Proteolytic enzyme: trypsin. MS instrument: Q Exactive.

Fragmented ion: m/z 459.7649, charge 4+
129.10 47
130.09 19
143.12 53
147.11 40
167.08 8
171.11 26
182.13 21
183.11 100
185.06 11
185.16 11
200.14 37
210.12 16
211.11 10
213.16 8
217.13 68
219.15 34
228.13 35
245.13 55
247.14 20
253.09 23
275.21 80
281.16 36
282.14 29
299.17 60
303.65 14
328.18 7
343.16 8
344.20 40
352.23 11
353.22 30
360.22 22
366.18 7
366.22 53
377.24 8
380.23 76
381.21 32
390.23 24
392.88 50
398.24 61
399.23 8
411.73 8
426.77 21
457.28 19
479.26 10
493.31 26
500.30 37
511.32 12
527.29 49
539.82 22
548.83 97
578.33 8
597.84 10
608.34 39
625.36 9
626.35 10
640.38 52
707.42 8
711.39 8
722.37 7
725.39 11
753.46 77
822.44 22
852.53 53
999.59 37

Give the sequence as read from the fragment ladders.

Neutral mass 1835.030 Da (precursor m/z 459.7649, 4+).

Series: y; read from: C-terminus; start: water plus a proton (19.018):
y1 147.11: +128.09 = K
y2 275.21: +128.10 = K
y3 390.23: +115.02 = D
y4 527.29: +137.06 = H
y5 640.38: +113.09 = L/I
y6 753.46: +113.08 = L/I
y7 852.53: +99.07 = V
y8 999.59: +147.06 = F
MH+ exceeds the last y ion by 836.45, corresponding to a gap of unknown composition

b-ion ladder, read starting at the N-terminus, from a single proton (1.007):
b2 228.13: +227.12 = a gap consistent with A + R, or L/I + N, or Q + V
b3 299.17: +71.04 = A
b4 398.24: +99.07 = V
b5 511.32: +113.08 = L/I
b6 626.35: +115.03 = D

The complement of y 999.59 lies 211.11 from b 626.35: a gap consistent with N + P

The steps fix [227.12 Da]AVLD[211.11 Da]FVLLHDKK, where a mass stands for residues that they leave open. Read L as L or I.

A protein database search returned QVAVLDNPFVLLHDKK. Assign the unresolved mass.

QV accounts for the 227.12 gap (calc. 227.127).
NP accounts for the 211.11 gap (calc. 211.096).
The peptide's calculated mass is 1835.031 Da.

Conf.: high, 99%
Fragment assignments: 147.11 y1 | 275.21 y2 | 390.23 y3 | 527.29 y4 | 640.38 y5 | 753.46 y6 | 377.24 y6++ | 852.53 y7 | 426.77 y7++ | 999.59 y8 | 500.30 y8++ | 548.83 y9++ | 366.22 y9+++ | 228.13 b2 | 299.17 b3 | 398.24 b4 | 511.32 b5 | 626.35 b6 | 129.10 y1-H2O | 130.09 y1-NH3 | 539.82 y9-H2O++ | 711.39 y12-NH3++ | 210.12 b2-H2O | 211.11 b2-NH3 | 281.16 b3-H2O | 282.14 b3-NH3 | 380.23 b4-H2O | 381.21 b4-NH3 | 493.31 b5-H2O | 608.34 b6-H2O | 200.14 a2 | 143.12 internal VA-CO | 171.11 internal VA | 185.16 internal VL-CO | 213.16 internal VL | 217.13 internal PF-CO | 219.15 internal FV-CO | 245.13 internal PF | 247.14 internal FV | 253.09 internal HD | 328.18 internal VLD | 343.16 internal LDN | 344.20 internal PFV | 366.18 internal LHD | 457.28 internal PFVL | 479.26 internal LLHD | 707.42 internal PFVLLH